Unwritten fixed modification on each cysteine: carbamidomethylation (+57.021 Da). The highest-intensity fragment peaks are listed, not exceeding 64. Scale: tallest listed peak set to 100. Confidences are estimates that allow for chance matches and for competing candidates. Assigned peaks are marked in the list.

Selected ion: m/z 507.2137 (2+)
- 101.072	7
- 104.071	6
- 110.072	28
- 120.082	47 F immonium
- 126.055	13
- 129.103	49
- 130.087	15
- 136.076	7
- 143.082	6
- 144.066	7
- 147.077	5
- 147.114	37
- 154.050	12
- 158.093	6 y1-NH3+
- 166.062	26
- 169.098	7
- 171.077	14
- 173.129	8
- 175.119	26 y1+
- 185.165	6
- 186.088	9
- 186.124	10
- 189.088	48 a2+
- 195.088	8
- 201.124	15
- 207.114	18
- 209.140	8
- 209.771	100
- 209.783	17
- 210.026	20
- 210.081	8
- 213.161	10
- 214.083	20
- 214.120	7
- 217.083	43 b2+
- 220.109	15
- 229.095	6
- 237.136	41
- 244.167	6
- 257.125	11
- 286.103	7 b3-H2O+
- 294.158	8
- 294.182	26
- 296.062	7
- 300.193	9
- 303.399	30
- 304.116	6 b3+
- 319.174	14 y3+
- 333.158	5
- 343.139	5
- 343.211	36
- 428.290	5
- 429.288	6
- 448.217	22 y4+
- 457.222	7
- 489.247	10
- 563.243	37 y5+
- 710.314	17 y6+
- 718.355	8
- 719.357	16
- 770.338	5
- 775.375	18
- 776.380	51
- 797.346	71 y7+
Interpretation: SESFDESGR (confidence 0.99)
Modifications: none; Elemental formula: C40H60N12O19; Calculated monoisotopic mass: 1012.4098 Da; Explained intensity: 29%; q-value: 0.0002; Protein: Peroxisomal multifunctional enzyme type 2 (Mfe2, Q9VXJ0); Protein positions: 429-437; Specificity: one end was not made by the enzyme

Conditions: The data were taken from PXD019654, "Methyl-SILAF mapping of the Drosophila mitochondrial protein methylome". The sample comes from Drosophila melanogaster. Digest: trypsin. Ions fragmented via HCD.